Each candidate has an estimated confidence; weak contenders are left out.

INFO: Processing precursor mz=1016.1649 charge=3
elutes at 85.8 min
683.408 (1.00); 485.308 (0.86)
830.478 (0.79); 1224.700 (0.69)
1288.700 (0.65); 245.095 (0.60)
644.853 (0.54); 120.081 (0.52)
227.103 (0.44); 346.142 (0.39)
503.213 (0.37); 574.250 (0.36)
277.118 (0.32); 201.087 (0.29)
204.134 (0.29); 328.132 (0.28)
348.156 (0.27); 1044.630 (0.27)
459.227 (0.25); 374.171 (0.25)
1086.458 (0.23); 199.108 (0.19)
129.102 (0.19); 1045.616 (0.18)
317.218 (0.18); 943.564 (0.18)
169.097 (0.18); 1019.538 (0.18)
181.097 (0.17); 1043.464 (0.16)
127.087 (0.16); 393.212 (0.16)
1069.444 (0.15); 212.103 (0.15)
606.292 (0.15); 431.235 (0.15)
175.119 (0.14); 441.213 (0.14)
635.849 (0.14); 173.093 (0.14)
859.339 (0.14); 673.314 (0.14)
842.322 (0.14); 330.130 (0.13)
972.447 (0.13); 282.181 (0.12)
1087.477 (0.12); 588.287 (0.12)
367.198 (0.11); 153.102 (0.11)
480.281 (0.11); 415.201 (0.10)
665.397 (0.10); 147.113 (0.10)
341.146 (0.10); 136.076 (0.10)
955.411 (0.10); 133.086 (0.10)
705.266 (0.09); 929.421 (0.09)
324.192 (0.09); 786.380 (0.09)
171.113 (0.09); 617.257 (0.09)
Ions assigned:
- 120.081: imm F
- 129.102: y1-H2O
- 147.113: y1
- 169.097: int(PA)
- 171.113: int(AV)
- 173.093: a2
- 181.097: int(PT-H2O)
- 199.108: int(PT)
- 201.087: b2
- 204.134: y2
- 212.103: int(NP)
- 227.103: int(PE)
- 245.095: int(PM(ox))
- 277.118: int(EF)
- 282.181: int(PAL)
- 317.218: y3
- 328.132: int(PM(ox)T-H2O)
- 330.130: b3
- 341.146: int(NPE)
- 346.142: int(PM(ox)T)
- 348.156: int(FEA)
- 367.198: int(PTPA)
- 374.171: int(PEF)
- 415.201: int(AVPM(ox))
- 459.227: int(PM(ox)TI)
- 480.281: int(PTPAL)
- 485.308: y5
- 503.213: int(PEFE)
- 574.250: int(PEFEA)
- 606.292: int(PM(ox)TIF)
- 635.849: y12-H2O^2
- 644.853: y12^2
- 665.397: y7-H2O
- 683.408: y7
- 830.478: y8
- 842.322: b8-NH3
- 859.339: b8
- 943.564: y9
- 1043.464: b19-H2O^2
- 1069.444: b10-NH3
- 1224.700: y12-CH4SO
- 1288.700: y12
Peptide: AEEEGDGK(carb)LNPEFEAVPM(ox)TIFPTPALGK (0.40)
Observed mass: 3045.473 Da

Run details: enzyme=trypsin.